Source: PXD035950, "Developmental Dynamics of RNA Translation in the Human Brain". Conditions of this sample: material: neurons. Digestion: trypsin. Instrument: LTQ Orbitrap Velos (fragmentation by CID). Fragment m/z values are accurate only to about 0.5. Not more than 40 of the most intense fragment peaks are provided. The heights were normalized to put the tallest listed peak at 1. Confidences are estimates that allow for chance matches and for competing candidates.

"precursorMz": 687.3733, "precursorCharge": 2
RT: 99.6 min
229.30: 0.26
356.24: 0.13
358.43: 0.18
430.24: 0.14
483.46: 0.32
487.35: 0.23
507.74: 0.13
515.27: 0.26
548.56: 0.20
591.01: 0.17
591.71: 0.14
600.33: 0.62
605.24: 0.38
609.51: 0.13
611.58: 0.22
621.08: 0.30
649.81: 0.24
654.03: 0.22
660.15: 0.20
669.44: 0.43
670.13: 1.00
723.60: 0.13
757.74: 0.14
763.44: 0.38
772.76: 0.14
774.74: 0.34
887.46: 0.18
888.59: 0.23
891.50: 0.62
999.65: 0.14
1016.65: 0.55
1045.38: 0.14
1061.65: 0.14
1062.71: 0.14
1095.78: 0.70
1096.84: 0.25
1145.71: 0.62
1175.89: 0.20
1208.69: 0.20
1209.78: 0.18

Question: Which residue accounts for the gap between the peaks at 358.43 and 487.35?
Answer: The step is 128.92; glutamate (E) has residue mass 129.04 and matches it.

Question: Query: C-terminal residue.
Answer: Residue: leucine or isoleucine (L/I).

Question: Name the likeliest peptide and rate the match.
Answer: AQALVQYLEEPL
Estimated confidence: probable

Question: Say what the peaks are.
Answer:
229.30	y2
358.43	y3
487.35	y4
600.33	y5
763.44	y6
891.50	y7
483.46	b5
611.58	b6
774.74	b7
887.46	b8
1016.65	b9
1145.71	b10
999.65	b9-NH3
356.24	a4

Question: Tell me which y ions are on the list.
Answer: y2, y3, y4, y5, y6 and y7.

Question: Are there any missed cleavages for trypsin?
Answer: Zero missed sites.